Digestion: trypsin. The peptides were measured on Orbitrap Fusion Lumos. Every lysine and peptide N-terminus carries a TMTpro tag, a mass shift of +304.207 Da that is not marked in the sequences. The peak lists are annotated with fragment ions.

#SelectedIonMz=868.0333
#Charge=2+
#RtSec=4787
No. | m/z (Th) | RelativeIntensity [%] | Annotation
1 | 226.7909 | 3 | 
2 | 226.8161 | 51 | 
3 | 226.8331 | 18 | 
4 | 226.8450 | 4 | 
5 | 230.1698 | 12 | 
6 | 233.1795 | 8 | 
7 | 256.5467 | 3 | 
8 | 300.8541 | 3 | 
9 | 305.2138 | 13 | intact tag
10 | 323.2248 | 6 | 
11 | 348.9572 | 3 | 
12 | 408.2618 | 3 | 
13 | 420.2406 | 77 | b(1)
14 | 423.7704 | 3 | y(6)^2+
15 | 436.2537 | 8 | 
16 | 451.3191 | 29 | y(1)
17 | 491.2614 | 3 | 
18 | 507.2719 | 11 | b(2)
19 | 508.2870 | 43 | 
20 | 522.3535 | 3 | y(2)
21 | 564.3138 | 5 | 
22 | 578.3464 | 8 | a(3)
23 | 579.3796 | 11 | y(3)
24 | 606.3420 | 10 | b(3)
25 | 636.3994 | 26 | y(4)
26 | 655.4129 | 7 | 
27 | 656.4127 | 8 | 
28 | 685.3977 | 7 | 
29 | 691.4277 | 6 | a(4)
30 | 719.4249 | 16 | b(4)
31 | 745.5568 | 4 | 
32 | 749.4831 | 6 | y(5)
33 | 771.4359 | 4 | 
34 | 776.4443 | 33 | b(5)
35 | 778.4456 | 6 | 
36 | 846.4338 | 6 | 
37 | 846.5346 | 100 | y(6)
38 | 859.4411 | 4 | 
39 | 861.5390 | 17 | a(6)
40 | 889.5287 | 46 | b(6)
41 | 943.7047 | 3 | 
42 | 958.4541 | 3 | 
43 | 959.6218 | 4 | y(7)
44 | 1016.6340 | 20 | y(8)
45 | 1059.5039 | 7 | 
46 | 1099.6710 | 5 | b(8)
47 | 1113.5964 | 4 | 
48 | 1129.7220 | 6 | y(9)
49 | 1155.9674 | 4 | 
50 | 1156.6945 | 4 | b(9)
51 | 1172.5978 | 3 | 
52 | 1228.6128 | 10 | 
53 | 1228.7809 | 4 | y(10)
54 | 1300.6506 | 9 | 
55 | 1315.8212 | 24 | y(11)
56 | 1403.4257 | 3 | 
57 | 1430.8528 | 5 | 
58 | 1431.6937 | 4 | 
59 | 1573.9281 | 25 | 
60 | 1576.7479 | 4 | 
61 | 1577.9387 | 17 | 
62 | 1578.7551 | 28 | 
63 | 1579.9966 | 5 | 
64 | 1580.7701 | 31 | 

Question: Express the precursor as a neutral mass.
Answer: The m/z less the proton mass (1.00728), all multiplied by 2, is 1734.052 Da.

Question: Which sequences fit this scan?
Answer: N(deam)SVLGLPLGGAK - 99%

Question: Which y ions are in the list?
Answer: y1, y2, y3, y4, y5, y6, y7, y8, y9, y10 and y11.

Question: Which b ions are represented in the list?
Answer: b1, b2, b3, b4, b5, b6, b8 and b9.

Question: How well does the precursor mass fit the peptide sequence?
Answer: Calc. m/z 868.0341, error -0.9 ppm.